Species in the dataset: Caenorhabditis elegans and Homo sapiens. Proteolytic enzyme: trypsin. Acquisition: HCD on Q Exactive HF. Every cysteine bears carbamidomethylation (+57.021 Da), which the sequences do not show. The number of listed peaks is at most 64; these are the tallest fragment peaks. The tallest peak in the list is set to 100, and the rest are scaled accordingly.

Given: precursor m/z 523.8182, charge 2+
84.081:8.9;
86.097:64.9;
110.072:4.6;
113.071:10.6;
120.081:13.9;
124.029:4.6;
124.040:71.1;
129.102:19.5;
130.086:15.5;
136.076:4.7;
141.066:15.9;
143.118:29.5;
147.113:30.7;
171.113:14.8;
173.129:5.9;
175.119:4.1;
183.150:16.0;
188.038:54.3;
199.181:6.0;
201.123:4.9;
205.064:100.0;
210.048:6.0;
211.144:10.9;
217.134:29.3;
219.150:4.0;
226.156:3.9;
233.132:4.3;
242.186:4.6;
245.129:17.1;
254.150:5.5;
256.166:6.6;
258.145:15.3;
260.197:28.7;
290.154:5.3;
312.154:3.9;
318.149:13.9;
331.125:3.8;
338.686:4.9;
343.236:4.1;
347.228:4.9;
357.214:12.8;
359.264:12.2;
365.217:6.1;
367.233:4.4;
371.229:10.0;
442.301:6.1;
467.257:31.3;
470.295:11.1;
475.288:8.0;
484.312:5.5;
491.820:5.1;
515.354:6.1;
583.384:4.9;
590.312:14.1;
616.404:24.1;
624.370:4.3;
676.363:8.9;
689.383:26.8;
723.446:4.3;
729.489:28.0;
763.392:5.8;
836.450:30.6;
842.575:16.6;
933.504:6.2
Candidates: {"GM(ox)ILTGVVLK": 0.99}
Modified residues: oxidation on M2
Molecular formula: C47H87N11O13S
Error: +1.2 ppm
Bond coverage: 7 of 9
Protein: Small ribosomal subunit protein uS17 (rps-11, Q20206)
Organism: Caenorhabditis elegans
Precursor neutral mass: 1045.622 Da
Peak identities: b2 at 205.064; Imm-L/I at 86.097; y1 at 147.113; y2 at 260.197; y7 at 729.489; y6 at 616.404; y1-H2O at 129.102; y8 at 842.575; b2-CH4SO at 141.066; y1-NH3 at 130.086; int TGV at 258.145; b3 at 318.149; int TGVV at 357.214; y3 at 359.264; int LTGV at 371.229; Imm-K-NH3 at 84.081; int GVV at 256.166; y5 at 515.354; b3-CH4SO at 254.150; a3 at 290.154; precursor-CH4SO++ at 491.820; y2-H2O at 242.186; b4-CH4SO at 367.233; b7-CH4SO at 624.370; b8-CH4SO at 723.446
Further peaks fit a co-eluting peptide: LPFVDQSIK [z=2] - b2 at 211.144; y3 at 347.228; y4 at 475.288; y5 at 590.312; y6 at 689.383; y7 at 836.450; y8 at 933.504